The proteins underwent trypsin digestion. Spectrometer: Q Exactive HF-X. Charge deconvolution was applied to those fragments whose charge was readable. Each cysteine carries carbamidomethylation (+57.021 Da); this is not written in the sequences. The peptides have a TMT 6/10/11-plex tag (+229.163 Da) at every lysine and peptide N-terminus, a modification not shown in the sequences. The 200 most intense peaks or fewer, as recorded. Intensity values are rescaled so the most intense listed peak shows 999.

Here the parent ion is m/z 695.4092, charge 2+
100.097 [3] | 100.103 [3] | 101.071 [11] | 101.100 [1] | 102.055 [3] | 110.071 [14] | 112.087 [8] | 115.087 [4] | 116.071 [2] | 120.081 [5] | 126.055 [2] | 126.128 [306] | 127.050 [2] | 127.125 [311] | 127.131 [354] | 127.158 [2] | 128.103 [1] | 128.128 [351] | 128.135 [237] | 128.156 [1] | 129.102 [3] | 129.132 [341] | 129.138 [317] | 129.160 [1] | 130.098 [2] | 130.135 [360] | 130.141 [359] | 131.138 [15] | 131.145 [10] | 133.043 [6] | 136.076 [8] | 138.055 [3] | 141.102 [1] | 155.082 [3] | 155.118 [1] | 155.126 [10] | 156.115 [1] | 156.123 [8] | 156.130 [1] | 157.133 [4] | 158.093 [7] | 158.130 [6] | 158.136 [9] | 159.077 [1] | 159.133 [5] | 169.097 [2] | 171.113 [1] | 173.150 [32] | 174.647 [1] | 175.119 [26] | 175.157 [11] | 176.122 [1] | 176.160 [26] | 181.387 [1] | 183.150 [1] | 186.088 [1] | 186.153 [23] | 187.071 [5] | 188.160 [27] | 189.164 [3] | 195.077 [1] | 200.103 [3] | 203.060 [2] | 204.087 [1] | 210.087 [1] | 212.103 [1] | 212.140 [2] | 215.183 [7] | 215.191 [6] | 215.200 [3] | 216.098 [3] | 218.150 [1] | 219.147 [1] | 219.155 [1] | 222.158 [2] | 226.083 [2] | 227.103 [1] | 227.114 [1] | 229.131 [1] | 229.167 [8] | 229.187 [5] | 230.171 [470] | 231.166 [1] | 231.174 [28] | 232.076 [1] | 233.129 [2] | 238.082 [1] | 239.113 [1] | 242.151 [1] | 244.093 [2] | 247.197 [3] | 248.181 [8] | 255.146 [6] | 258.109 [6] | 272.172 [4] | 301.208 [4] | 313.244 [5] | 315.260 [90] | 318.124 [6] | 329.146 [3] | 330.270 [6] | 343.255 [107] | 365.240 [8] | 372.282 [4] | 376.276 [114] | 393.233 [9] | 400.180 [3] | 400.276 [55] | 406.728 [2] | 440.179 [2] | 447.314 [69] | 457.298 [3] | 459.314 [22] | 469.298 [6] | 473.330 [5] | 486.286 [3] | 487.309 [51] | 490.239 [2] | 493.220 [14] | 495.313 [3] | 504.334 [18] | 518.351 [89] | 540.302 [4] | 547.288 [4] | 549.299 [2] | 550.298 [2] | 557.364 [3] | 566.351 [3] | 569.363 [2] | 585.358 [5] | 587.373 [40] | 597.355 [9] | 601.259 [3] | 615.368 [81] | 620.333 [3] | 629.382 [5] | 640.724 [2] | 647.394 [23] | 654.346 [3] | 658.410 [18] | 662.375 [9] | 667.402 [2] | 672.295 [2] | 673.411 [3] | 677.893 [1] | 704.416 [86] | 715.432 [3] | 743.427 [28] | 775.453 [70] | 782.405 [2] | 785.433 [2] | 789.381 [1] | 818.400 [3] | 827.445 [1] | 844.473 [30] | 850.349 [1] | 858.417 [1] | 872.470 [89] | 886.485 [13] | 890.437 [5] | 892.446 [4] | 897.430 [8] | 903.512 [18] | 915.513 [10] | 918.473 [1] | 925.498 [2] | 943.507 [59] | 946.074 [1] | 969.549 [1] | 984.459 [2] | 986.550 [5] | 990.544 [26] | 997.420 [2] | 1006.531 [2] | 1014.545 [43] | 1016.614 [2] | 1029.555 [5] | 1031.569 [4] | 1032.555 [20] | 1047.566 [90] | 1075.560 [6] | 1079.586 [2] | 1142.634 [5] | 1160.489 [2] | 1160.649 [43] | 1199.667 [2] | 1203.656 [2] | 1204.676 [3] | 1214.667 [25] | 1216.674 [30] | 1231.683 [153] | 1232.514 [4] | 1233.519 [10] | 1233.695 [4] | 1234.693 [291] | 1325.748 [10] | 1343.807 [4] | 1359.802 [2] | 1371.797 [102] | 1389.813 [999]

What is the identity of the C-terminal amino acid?
Lysine, i.e. K.

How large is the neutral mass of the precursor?
Multiplying (m/z − 1.00728) by 2 gives a neutral mass of 1388.804 Da.

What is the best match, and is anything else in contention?
LGSQAGEAAK (99%)

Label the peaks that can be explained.
101.071 [immonium Q] | 102.055 [immonium E] | 126.128 [reporter] | 127.125 [reporter] | 127.131 [reporter] | 128.128 [reporter] | 128.135 [reporter] | 129.132 [reporter] | 129.138 [reporter] | 130.135 [reporter] | 130.141 [reporter] | 131.138 [reporter] | 131.145 [reporter] | 230.171 [whole tag] | 231.174 [whole tag 13C] | 258.109 [internal AGE] | 315.260 [a1] | 329.146 [internal AGEA] | 343.255 [b1] | 372.282 [a2] | 376.276 [y1] | 400.276 [b2] | 447.314 [y2] | 459.314 [a3] | 469.298 [b3-H2O] | 487.309 [b3] | 518.351 [y3] | 587.373 [a4] | 597.355 [b4-H2O] | 615.368 [b4] | 629.382 [y4-H2O] | 647.394 [y4] | 704.416 [y5] | 715.432 [a6] | 743.427 [b6] | 775.453 [y6] | 844.473 [a7] | 872.470 [b7] | 886.485 [y7-NH3] | 903.512 [y7] | 915.513 [a8] | 925.498 [b8-H2O] | 943.507 [b8] | 986.550 [a9] | 990.544 [y8] | 1014.545 [b9] | 1029.555 [y9-H2O] | 1047.566 [y9] | 1389.813 [p]

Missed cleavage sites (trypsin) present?
Missed sites: 0.

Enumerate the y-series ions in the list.
y1, y2, y3, y4, y5, y6, y7, y8 and y9.

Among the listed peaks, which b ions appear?
b1, b2, b3, b4, b6, b7, b8 and b9.